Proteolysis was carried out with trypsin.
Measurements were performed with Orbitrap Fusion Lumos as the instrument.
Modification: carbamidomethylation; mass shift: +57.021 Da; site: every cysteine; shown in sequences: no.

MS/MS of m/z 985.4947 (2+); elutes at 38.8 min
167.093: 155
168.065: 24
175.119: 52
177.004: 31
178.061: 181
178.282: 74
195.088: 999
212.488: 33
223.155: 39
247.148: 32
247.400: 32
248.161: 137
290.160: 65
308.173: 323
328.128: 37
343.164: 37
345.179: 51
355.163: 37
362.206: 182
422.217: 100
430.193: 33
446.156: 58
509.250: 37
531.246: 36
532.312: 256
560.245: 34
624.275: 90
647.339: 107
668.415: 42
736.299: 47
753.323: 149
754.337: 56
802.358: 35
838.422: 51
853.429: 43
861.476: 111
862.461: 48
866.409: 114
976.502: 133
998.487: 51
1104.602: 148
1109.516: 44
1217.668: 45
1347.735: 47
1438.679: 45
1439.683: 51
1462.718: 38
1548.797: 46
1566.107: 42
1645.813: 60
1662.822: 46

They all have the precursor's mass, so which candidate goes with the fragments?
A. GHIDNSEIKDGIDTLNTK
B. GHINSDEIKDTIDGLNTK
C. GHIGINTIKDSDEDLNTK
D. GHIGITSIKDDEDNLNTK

GHINSDEIKDTIDGLNTK, labeled B. Tally of matched b and y ions: 13 for A, 19 for B, 5 for C and 5 for D.

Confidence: 99%
Annotated peaks:
- a2, 167.09
- b2, 195.09
- y2, 248.16
- b3-H2O, 290.16
- b3, 308.17
- y3-NH3, 345.18
- y3, 362.21
- b4, 422.22
- INSD internal, 430.19
- NSDE internal, 446.16
- b5, 509.25
- y5, 532.31
- b6, 624.28
- y6, 647.34
- b7-NH3, 736.30
- b7, 753.32
- y8, 861.48
- b8, 866.41
- y9, 976.50
- y10, 1104.60
- b10, 1109.52
- y11, 1217.67
- b13, 1438.68
- b13 M+1, 1439.68
- y14, 1548.80
- y15-NH3, 1645.81
- y15, 1662.82